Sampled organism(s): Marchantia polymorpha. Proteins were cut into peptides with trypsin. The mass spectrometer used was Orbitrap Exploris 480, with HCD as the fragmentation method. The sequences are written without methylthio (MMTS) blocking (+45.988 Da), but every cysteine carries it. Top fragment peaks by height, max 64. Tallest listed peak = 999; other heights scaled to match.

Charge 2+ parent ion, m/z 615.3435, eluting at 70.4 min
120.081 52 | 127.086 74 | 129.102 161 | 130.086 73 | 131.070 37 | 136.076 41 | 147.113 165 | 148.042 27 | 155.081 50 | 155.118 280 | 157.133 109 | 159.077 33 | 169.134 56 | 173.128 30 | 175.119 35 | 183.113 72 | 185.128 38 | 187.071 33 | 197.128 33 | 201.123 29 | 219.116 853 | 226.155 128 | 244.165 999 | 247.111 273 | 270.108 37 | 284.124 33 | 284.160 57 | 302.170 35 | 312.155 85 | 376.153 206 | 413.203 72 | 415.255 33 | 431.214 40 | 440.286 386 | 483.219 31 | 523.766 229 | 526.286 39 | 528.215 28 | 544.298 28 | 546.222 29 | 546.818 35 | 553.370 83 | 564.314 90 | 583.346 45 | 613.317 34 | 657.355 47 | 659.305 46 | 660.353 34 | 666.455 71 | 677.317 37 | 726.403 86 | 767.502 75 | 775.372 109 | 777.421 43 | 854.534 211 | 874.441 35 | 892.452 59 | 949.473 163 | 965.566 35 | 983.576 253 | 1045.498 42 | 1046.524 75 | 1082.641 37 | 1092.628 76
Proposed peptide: M(+15.99)VESTLLPVPK (confidence 99%)
Modified residues: oxidation on M1 | Mass error: -1.0 ppm | Explained intensity: 68% | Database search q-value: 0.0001 | Source protein: Uncharacterized protein (AXG93_1823s1020, A0A176VWK6) | Neutral mass: 1228.672 Da
Annotation: 129.102: y1-H2O, 130.086: y1-NH3, 147.113: y1, 169.134: internal-PV-CO, 183.113: b2-CH4SO, 197.128: internal-PV, 219.116: a2, 226.155: y2-H2O, 244.165: y2, 247.111: b2, 284.160: internal-STL-H2O, 302.170: internal-STL, 312.155: b3-CH4SO, 376.153: b3, 415.255: internal-STLL, 431.214: internal-ESTL, 440.286: y4, 546.222: b5-H2O, 553.370: y5, 583.346: prec-CH4SO++, 613.317: b6-CH4SO, 659.305: b6-H2O, 666.455: y6, 677.317: b6, 726.403: b7-CH4SO, 767.502: y7, 854.534: y8, 965.566: y9-H2O, 983.576: y9, 1082.641: y10